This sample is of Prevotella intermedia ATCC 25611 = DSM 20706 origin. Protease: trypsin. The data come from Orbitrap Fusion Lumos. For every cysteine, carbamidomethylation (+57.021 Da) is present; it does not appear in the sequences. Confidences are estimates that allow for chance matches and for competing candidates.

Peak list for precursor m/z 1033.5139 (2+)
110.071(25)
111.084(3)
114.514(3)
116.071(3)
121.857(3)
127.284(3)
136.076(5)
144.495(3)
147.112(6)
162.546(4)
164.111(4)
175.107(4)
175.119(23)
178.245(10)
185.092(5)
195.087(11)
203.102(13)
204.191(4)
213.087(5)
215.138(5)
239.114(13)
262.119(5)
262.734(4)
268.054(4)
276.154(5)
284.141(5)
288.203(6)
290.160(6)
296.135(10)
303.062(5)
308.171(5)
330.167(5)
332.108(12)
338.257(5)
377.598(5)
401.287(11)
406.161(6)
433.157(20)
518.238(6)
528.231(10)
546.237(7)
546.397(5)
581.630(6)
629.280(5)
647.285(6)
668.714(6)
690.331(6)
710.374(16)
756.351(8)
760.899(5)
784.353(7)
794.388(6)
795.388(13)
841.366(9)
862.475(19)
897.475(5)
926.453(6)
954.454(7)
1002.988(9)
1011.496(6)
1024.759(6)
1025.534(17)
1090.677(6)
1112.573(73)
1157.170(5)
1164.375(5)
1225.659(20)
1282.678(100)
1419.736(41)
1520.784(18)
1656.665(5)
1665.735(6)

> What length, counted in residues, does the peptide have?
Residue count: 18.

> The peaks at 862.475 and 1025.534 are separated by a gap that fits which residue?
The two peaks differ by 163.059; this matches tyrosine (Y), residue mass 163.063.

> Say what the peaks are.
175.119,y1
288.203,y2
401.287,y3
862.475,y7
1025.534,y8
1112.573,y9
1225.659,y10
1282.678,y11
1419.736,y12
710.374,y12++
1520.784,y13
760.899,y13++
203.102,b2
433.157,b4
546.237,b5
647.285,b6
784.353,b7
841.366,b8
954.454,b9
1665.735,b15
185.092,b2-H2O
528.231,b5-H2O
629.280,b6-H2O
175.107,a2
756.351,a7
926.453,a9
195.087,internal HG
215.138,internal LT
239.114,internal TH
262.119,internal FN
296.135,internal THG
308.171,internal HGI
330.167,internal DLT
332.108,internal TDD
110.071,imm H
136.076,imm Y

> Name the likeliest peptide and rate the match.
TTDDLTHGISYFNAELLR
Chance of being right: 0.99
Other possibilities: nothing close

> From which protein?
DNA mismatch repair protein MutS (CTM58_05170, A0A2M8TUD4), residues 478 to 495 (shared; other genes: 13).

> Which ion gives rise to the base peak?
mz=1282.678; ion=y11; description=the last 11 residues (GISYFNAELLR), charge 1+

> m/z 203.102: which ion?
mz=203.102; ion=b2; description=the first 2 residues (TT), charge 1+

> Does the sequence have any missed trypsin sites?
No.